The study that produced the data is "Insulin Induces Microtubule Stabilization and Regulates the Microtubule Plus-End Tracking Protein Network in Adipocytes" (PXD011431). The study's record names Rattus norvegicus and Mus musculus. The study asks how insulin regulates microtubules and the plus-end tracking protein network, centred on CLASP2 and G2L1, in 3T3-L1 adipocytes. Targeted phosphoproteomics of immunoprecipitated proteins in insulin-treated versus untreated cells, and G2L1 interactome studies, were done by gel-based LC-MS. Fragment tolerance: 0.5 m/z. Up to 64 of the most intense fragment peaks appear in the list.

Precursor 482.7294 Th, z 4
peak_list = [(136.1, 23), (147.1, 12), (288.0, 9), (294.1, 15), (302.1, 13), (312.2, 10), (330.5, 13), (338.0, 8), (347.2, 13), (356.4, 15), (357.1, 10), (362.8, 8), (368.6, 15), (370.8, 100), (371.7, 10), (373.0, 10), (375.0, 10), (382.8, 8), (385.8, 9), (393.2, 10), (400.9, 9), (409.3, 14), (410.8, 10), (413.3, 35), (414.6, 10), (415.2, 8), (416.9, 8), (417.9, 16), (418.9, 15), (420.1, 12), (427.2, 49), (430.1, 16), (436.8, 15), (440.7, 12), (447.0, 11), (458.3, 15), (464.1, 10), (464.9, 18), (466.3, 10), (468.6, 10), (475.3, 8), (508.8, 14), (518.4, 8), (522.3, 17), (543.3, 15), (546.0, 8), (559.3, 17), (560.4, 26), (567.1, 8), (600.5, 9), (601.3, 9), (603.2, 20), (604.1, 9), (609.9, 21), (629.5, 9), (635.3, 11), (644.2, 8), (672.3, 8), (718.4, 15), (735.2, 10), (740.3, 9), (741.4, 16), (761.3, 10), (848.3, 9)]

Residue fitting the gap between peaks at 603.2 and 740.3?
Subtraction gives 137.1, which matches the residue mass of histidine (H) (137.1).

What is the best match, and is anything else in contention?
* HRPPDHLYSDSTEM(+15.99)VK (prob. 0.99)

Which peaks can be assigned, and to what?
{"370.8": "b6++", "427.2": "b7++", "413.3": "y7++", "136.1": "Y immonium", "609.9": "b10++", "603.2": "b5+", "522.3": "y4+", "294.1": "b2+", "508.8": "b8++", "302.1": "b5++", "147.1": "y1+", "393.2": "y3+", "740.3": "b6+", "604.1": "b5+ M+1"}

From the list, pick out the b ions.
b2, b5, b6, b7, b8 and b10.

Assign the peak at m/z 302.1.
For m/z 302.1, the assignment is b5++: the first 5 residues (HRPPD), charge 2+.

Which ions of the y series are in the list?
y1, y3, y4 and y7.